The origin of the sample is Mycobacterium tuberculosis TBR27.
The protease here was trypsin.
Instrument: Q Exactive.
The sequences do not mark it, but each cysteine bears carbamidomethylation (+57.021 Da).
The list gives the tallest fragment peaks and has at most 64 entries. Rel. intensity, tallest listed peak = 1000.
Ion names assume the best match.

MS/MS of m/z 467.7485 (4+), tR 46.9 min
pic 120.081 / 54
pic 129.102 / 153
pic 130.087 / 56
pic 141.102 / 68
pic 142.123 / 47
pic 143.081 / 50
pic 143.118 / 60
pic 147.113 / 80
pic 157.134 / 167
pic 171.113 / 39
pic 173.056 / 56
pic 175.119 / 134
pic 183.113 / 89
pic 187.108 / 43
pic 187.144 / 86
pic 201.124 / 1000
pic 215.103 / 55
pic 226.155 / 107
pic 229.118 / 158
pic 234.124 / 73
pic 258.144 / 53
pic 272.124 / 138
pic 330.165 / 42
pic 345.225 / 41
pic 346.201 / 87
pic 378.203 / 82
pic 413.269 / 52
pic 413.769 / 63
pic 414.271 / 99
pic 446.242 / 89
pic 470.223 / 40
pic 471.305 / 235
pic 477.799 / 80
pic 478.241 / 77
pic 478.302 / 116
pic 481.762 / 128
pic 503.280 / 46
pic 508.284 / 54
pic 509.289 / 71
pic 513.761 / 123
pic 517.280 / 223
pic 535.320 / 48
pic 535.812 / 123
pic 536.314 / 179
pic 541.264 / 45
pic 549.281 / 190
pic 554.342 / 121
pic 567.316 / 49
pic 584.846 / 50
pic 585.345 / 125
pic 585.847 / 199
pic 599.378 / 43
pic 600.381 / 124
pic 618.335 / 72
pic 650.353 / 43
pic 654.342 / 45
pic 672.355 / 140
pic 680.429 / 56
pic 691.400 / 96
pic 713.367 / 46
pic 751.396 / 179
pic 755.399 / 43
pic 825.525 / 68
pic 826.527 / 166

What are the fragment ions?
m/z 175.119: y1
m/z 471.305: y4
m/z 618.335: y5
m/z 755.399: y6
m/z 378.203: y6 2+
m/z 478.241: y8 2+
m/z 513.761: y9 2+
m/z 549.281: y10 2+
m/z 713.367: y14 2+
m/z 330.165: b3
m/z 672.355: b7
m/z 554.342: y5-CH4SO
m/z 691.400: y6-CH4SO
m/z 346.201: y6-CH4SO 2+
m/z 446.242: y8-CH4SO 2+
m/z 481.762: y9-CH4SO 2+
m/z 517.280: y10-CH4SO 2+
m/z 654.342: b7-H2O
m/z 187.144: a2

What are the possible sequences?
LTDLSAAVAAAEHM(+15.99)PAKR
Est. probability: 0.99
Also possible: none close

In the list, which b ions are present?
b3 and b7.